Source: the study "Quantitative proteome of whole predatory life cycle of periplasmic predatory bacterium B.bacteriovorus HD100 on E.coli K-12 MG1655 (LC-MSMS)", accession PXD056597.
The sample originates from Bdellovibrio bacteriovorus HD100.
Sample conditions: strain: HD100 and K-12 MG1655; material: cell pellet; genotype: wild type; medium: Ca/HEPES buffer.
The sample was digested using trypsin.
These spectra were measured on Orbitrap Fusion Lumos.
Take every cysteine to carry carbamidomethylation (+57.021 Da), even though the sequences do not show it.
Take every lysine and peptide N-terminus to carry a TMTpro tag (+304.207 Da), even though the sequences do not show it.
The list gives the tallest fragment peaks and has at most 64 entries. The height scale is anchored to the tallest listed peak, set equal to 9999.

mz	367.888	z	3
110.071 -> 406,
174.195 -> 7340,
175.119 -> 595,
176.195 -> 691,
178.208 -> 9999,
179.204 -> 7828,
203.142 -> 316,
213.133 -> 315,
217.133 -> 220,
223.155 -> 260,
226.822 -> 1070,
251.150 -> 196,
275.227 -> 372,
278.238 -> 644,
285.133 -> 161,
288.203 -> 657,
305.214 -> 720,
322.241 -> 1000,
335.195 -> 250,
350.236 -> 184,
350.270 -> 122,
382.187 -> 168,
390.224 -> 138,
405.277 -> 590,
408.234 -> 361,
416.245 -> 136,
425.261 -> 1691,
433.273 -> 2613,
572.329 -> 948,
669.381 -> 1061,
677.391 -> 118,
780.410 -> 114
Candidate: GAMLLHR (0.75); alternatively something unlisted (0.25)
Observed mass: 1100.642 Da
Peak assignments: 110.071 Imm-H; 175.119 y1+; 213.133 y3++; 305.214 tag ion; 335.195 y5++; 405.277 a2+; 408.234 y3-NH3+; 425.261 y3+; 433.273 b2+; 669.381 y5+; 677.391 b4+